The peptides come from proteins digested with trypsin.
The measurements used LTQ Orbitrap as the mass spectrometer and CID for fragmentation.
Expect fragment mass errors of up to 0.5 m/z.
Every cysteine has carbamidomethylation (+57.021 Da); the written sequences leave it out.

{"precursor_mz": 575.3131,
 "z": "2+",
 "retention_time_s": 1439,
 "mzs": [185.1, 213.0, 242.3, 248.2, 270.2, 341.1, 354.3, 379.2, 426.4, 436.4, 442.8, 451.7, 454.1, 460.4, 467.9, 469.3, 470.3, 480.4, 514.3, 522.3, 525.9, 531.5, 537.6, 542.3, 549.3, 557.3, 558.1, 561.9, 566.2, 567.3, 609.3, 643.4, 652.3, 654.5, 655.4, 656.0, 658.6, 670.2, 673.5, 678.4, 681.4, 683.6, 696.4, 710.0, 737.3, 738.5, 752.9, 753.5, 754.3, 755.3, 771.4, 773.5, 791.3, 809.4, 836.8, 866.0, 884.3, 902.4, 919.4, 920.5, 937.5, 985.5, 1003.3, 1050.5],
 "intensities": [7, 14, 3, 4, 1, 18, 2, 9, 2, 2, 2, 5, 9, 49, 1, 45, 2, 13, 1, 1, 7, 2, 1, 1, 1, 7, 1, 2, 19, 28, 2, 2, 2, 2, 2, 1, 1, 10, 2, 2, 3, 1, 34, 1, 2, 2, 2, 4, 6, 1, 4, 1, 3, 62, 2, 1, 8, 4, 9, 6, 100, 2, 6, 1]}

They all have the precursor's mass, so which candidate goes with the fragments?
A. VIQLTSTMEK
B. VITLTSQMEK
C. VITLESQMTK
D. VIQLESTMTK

Answer: D, VIQLESTMTK. Number of matched b and y ions: 10 for A, 7 for B, 12 for C and 17 for D.

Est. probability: 0.99
Peak assignments: a2 = 185.1, b2 = 213.0, y2 = 248.2, b3 = 341.1, y3 = 379.2, a4 = 426.4, b4 = 454.1, y8-H2O++ = 460.4, y8++ = 469.3, y4 = 480.4, y9++ = 525.9, y5 = 567.3, b6 = 670.2, y6-H2O = 678.4, y6 = 696.4, b7-H2O = 753.5, b7-NH3 = 754.3, b7-NH3 13C = 755.3, b7 = 771.4, y7-H2O = 791.3, y7 = 809.4, b8-H2O = 884.3, b8 = 902.4, y8-H2O = 919.4, y8 = 937.5, b9-H2O = 985.5